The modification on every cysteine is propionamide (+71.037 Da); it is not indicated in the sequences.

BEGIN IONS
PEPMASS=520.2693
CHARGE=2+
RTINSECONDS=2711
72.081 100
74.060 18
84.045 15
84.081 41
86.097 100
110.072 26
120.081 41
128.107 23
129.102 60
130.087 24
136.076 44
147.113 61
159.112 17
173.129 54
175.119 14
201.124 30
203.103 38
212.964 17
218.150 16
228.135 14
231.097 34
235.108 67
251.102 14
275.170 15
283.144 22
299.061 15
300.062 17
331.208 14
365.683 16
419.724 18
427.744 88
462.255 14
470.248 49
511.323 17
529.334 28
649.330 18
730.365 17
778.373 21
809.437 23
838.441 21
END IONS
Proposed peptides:
- TEYALN(+0.98)SIK, 45%
Observed mass: 1038.524 Da
Identified fragments: a1 = 74.060 | imm. E-H2O = 84.045 | imm. K-NH3 = 84.081 | imm. L/I = 86.097 | y1-H2O = 129.102 | y1-NH3 = 130.087 | imm. Y = 136.076 | y1 = 147.113 | a2 = 203.103 | b2 = 231.097 | y4 = 462.255 | y7 = 809.437

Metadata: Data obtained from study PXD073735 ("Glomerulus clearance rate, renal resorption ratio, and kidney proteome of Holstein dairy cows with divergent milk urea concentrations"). Sample origin: Bos taurus. Sample details: strain: German Holstein; material: kidney cortex and medulla; medium: total mixed ration, 15% crude protein. The proteins were cleaved with trypsin. The mass spectrometer used for acquisition was Q Exactive HF.